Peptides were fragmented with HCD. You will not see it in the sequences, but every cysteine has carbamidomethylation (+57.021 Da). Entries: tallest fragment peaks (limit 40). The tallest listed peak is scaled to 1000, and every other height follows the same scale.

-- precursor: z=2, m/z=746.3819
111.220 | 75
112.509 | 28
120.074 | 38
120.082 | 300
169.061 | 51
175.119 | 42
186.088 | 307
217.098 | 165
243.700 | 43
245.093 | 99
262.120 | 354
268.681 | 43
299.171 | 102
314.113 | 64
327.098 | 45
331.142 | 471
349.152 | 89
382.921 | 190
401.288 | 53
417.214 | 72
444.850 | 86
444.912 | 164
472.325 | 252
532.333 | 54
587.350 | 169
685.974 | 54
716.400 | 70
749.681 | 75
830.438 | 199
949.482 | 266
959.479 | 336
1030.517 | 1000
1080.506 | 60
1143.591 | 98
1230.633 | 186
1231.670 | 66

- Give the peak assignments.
  120.082 immonium F, 175.119 y1, 245.093 b2-NH3, 262.120 b2, 331.142 b3-H2O, 349.152 b3, 401.288 y3, 472.325 y4, 587.350 y5, 716.400 y6, 830.438 y7, 959.479 y8, 1030.517 y9, 1143.591 y10, 1230.633 y11

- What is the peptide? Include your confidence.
  FNSIAENEDALLR
P(correct): 90%

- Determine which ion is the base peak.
  m/z 1030.517 represents y9, namely the last 9 residues (AENEDALLR), charge 1+.

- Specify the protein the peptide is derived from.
  Neuronal acetylcholine receptor subunit beta-3 (CHRNB3, Q05901), residues 22 to 34.

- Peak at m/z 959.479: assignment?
  Ion y8 is the peak at m/z 959.479: the last 8 residues (ENEDALLR), charge 1+.